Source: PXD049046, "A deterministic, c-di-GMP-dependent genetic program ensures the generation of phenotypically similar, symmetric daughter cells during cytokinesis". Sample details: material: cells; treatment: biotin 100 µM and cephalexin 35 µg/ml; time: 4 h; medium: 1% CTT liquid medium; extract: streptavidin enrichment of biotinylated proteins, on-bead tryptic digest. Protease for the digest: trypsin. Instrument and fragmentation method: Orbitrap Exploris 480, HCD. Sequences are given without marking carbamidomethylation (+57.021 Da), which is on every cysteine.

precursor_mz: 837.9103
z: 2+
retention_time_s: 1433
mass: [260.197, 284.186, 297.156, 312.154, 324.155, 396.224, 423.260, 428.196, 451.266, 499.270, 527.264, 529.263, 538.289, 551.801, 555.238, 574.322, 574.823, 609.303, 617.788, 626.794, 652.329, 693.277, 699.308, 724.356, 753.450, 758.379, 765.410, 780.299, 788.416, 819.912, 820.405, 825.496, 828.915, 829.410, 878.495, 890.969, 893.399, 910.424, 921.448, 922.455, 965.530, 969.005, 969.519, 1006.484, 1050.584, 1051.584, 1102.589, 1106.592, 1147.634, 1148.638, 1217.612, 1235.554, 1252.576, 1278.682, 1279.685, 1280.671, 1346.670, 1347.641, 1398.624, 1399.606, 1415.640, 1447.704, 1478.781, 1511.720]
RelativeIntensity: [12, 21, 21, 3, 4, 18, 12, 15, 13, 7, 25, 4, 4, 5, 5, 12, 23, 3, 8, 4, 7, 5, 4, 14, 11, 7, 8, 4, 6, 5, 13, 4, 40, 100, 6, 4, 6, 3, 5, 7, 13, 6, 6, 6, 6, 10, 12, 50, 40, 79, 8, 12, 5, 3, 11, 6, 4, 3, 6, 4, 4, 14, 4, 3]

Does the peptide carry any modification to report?
The answer is no.

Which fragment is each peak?
precursor-NH3++	829.410
precursor-H2O++	828.915
y12	1447.704
y12++	724.356
internal HSLL	451.266
y8	965.530
b11-NH3	1235.554
y9	1102.589
y2	260.197
y3	423.260
b11-H2O++	617.788
y10	1217.612
y6	765.410
y5	652.329
b12-NH3	1398.624
y7	878.495
b8-NH3	893.399
b9-NH3	1006.484
y9++	551.801
b5-H2O	555.238
b11	1252.576
b6-NH3	693.277
b11++	626.794
y4	538.289
b12	1415.640
y11	1346.670
b8	910.424
b3-NH3	312.154

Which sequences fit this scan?
QVTEDHSLLNDYLK
Estimated probability: 90%

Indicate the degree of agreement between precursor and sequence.
The calculated value is m/z 837.9203, and the resulting error is -11.9 ppm.

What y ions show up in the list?
y2, y3, y4, y5, y6, y7, y8, y9, y10, y11 and y12.